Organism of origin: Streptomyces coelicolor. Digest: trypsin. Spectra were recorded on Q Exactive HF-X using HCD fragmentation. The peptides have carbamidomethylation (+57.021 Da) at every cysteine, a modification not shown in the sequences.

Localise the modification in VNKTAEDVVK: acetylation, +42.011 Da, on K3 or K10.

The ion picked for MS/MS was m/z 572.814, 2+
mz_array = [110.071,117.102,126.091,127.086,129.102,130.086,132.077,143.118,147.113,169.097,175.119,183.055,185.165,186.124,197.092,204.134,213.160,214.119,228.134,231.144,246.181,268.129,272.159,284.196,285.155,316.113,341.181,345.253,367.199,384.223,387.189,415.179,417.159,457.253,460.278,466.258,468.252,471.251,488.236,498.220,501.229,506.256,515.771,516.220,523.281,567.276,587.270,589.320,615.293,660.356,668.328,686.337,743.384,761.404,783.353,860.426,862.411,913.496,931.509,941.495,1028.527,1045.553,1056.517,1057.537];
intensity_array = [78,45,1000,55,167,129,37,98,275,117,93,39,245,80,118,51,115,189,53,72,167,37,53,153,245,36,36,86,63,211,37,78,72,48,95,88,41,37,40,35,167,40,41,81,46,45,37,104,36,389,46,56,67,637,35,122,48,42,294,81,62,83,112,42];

K3 is the site: VNK[+42.0106]TAEDVVK. Compatible with y1 at 147.113, y6 at 660.356 and y7 at 761.404: K3. Not compatible: K10.

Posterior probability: 99%
Fragment matches: imm. K(ac)-NH3 (126.091) | y1-H2O (129.102) | y1-NH3 (130.086) | imm. K(ac) (143.118) | y1 (147.113) | a2 (186.124) | b2-NH3 (197.092) | b2 (214.119) | y2 (246.181) | internal K[+42.0106]T (272.159) | internal NK[+42.0106] (285.155) | internal AED (316.113) | y3 (345.253) | b3-NH3 (367.199) | b3 (384.223) | internal AEDV (415.179) | internal TAED (417.159) | y8-H2O 2+ (457.253) | y4 (460.278) | y8 2+ (466.258) | y9 2+ (523.281) | y5 (589.320) | y6 (660.356) | b6-NH3 (668.328) | y7 (761.404) | b7-NH3 (783.353) | y8-H2O (913.496) | y8 (931.509) | y9-NH3 (1028.527) | y9 (1045.553)